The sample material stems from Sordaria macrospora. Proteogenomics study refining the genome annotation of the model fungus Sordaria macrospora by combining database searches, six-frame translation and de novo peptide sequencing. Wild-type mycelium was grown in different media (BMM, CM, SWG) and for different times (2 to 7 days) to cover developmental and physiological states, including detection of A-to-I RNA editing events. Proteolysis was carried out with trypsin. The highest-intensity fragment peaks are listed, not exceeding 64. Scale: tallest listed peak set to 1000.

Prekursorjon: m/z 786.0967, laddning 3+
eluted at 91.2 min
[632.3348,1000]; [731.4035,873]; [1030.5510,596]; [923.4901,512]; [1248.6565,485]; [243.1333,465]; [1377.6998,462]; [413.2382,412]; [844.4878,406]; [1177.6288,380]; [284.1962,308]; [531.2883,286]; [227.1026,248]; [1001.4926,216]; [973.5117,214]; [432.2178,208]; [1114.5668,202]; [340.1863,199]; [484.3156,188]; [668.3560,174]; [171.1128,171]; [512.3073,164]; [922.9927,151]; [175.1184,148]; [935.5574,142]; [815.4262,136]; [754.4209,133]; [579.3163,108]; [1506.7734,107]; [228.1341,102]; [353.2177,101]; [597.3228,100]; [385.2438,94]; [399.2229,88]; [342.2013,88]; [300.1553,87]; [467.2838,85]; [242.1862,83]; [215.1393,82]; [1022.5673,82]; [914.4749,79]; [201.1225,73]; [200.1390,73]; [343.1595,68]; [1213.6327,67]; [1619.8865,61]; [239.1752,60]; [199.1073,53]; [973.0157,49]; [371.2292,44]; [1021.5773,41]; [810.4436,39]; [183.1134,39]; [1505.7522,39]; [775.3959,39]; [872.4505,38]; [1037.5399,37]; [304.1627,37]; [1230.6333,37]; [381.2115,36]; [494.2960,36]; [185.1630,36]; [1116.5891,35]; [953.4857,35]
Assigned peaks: [(171.1128, "b2"), (175.1184, "y1"), (183.1134, "VT-H2O internal"), (199.1073, "PE-CO internal"), (200.1390, "VQ-CO internal"), (201.1225, "VT internal"), (215.1393, "LE-CO internal"), (227.1026, "PE internal"), (228.1341, "VQ internal"), (242.1862, "LK internal"), (243.1333, "LE internal"), (284.1962, "b3"), (300.1553, "GEL internal"), (304.1627, "y2"), (340.1863, "PEL internal"), (342.2013, "LEV internal"), (353.2177, "ELK-H2O internal"), (371.2292, "ELK internal"), (385.2438, "a4"), (399.2229, "GELV internal"), (413.2382, "b4"), (432.2178, "y3"), (484.3156, "a5"), (494.2960, "b5-H2O"), (512.3073, "b5"), (531.2883, "y4"), (597.3228, "PELKE internal"), (632.3348, "y5"), (668.3560, "PELKEA internal"), (731.4035, "y6"), (844.4878, "y7"), (914.4749, "y16-NH3^2+"), (922.9927, "y16^2+"), (1030.5510, "y9"), (1177.6288, "y10"), (1248.6565, "y11"), (1377.6998, "y12")]
First choice: GLLEVPELKEAFGELVTVQER
Chance of being right: 99%
Calculated mass: 2355.2686 Da; Explained intensity: 76%; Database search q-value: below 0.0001; Species: Sordaria macrospora; Observed mass: 2355.268 Da; Order not shown by the fragments: G1-L2, P6-K9, G13-E14